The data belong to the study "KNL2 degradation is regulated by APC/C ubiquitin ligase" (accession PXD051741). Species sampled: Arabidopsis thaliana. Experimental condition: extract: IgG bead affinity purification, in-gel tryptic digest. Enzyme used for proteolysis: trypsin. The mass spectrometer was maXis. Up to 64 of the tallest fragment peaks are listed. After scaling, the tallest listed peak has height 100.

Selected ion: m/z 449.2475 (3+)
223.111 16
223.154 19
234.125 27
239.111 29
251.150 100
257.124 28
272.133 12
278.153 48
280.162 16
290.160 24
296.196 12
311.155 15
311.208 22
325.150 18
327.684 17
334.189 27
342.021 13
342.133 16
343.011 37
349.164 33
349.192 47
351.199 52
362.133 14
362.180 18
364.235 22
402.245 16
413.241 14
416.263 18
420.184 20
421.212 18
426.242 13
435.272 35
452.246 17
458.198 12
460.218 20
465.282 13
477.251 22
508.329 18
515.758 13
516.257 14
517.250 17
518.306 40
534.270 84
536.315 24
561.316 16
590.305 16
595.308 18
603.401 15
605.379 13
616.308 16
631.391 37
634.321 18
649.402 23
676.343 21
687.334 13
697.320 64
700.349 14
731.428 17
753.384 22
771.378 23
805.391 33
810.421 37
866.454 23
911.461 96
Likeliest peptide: ALLHTLYGQAMK
Reliability: 99%
Also possible: -
Precursor mass error: -1.3 ppm
Matched intensity: 54%
Bonds covered: 7 of 11
Neutral mass: 1344.721 Da
Cleavage: one end was not made by the enzyme
Peak assignments: 223.154 [int(LH-CO)] | 239.111 [int(HT)] | 251.150 [int(LH)] | 257.124 [int(GQA)] | 278.153 [y2] | 349.164 [y6++] | 349.192 [y3] | 364.235 [int(LLH)] | 420.184 [int(YGQA)] | 426.242 [b8-H2O++] | 435.272 [b4] | 460.218 [y4-NH3] | 465.282 [int(LLHT)] | 477.251 [y4] | 515.758 [y9-H2O++] | 516.257 [y9-NH3++] | 517.250 [y5-NH3] | 518.306 [b5-H2O] | 534.270 [y5] | 536.315 [b5] | 631.391 [b6-H2O] | 649.402 [b6] | 697.320 [y6] | 810.421 [y7] | 911.461 [y8]